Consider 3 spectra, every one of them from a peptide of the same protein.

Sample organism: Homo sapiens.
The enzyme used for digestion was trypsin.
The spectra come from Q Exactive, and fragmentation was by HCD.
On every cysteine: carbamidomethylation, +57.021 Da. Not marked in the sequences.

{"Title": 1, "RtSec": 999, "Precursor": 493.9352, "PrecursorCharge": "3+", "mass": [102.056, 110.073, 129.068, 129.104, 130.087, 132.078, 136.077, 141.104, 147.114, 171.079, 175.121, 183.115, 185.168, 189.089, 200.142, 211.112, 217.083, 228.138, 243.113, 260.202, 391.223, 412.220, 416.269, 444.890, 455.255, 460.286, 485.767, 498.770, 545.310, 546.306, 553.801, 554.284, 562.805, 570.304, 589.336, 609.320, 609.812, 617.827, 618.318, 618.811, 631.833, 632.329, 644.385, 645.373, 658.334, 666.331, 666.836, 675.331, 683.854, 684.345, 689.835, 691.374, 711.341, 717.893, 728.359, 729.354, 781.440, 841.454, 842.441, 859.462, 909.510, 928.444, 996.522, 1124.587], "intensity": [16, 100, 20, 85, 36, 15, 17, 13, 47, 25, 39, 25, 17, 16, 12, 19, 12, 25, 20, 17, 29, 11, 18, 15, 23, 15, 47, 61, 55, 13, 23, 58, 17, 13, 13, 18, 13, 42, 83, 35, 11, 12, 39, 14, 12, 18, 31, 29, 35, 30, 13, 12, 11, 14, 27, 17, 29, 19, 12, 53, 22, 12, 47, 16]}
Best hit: INQQSGAHVELQR (confidence 99%)
Ions assigned: imm E = 102.056, imm H = 110.073, int. GA = 129.068, y1+ = 175.121, a2+ = 200.142, b2-NH3+ = 211.112, b2+ = 228.138, int. NQ = 243.113, y6++ = 391.223, y3+ = 416.269, y8++ = 455.255, y9++ = 498.770, y4+ = 545.310, y10-H2O++ = 553.801, y10-NH3++ = 554.284, y10++ = 562.805, y11-H2O++ = 617.827, y11-NH3++ = 618.318, y5+ = 644.385, y12-NH3++ = 675.331, y12++ = 683.854, y6+ = 781.440, y8+ = 909.510, y9+ = 996.522, y10+ = 1124.587

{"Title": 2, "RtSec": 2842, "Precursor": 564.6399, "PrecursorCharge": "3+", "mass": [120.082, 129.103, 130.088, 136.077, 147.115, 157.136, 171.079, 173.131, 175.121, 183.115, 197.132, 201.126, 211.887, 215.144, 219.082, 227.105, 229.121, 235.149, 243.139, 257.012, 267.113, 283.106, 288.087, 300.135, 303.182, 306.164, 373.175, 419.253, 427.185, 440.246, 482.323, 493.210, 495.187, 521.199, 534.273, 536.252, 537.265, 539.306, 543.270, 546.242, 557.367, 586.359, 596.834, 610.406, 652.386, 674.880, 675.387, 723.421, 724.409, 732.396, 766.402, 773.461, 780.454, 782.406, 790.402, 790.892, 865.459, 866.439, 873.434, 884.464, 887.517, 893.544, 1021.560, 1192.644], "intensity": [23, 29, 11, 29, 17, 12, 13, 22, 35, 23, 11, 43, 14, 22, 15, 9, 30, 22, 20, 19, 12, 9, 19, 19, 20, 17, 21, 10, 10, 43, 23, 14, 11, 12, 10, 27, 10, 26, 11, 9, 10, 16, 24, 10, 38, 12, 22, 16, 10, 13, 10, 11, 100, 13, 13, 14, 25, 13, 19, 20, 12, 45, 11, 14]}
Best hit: LDDGVGNQLGALVHQR (confidence 99%)
Ions assigned: y1+ = 175.121, a2+ = 201.126, b2+ = 229.121, int. DDG = 288.087, y2+ = 303.182, y3+ = 440.246, y4+ = 539.306, y11++ = 596.834, y5+ = 652.386, y13++ = 674.880, y6+ = 723.421, y14++ = 732.396, y7+ = 780.454, y8+ = 893.544, y11+ = 1192.644

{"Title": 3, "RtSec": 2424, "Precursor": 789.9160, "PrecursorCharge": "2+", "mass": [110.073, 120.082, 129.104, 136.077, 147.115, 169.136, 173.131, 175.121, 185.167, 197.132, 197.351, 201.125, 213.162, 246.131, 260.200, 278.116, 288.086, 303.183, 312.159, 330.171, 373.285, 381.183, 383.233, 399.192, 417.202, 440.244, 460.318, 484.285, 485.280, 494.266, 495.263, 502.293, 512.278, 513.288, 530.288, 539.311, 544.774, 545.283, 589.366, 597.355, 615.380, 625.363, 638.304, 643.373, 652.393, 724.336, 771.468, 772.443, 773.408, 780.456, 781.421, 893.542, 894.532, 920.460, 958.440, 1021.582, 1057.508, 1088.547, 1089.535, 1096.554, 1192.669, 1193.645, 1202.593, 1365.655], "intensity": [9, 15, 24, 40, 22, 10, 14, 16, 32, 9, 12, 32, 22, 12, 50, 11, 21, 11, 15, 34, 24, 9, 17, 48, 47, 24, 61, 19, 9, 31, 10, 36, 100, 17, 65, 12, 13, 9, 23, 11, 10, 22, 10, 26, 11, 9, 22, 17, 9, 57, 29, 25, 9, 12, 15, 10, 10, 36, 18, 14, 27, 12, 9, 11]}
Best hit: DDGVGNQLGALVHQR (confidence 99%)
Ions assigned: imm H = 110.073, y1+ = 175.121, b3+ = 288.086, y2+ = 303.183, y3+ = 440.244, y4+ = 539.311, y5+ = 652.393, y7+ = 780.456, y8+ = 893.542, y11+ = 1192.669

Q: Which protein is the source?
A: Far upstream element-binding protein 3 (FUBP3, Q96I24).

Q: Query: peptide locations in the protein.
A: LDDGVGNQLGALVHQR (60-75), DDGVGNQLGALVHQR (61-75), INQQSGAHVELQR (380-392).

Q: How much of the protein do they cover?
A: They cover 5% of the protein, 29 of its 572 residues.